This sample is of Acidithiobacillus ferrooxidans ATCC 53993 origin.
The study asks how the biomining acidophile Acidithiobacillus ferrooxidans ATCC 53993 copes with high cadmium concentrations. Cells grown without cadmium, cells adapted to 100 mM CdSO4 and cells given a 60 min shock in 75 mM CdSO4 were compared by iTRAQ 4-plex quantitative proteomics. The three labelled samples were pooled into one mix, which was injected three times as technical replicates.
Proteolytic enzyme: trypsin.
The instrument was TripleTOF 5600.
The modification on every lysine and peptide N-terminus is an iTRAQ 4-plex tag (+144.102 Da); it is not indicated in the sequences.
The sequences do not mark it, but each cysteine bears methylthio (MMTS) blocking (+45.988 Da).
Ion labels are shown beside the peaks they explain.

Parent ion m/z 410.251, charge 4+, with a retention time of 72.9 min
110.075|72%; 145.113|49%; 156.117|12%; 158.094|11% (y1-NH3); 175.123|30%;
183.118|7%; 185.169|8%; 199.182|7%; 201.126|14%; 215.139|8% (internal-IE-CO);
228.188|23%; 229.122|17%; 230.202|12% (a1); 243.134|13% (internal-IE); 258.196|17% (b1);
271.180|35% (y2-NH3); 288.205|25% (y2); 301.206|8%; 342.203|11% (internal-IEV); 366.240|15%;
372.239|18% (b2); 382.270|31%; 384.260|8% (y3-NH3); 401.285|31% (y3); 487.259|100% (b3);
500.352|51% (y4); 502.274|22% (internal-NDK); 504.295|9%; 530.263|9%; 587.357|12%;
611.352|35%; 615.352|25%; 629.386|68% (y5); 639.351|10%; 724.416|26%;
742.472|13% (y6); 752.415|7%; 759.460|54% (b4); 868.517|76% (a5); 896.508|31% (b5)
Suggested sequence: INDKHIEVILR
Probability correct: 0.99
PTMs: only the fixed ones; Elemental formula: C68[13C]6H128N20[15N]2O19; Bond coverage: 9 of 10; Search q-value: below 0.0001; From protein: DNA-directed RNA polymerase subunit beta' (rpoC, A0A179B8W5); Location: 1235-1245; Precursor neutral mass: 1636.975 Da; Order not shown by the fragments: L10-R11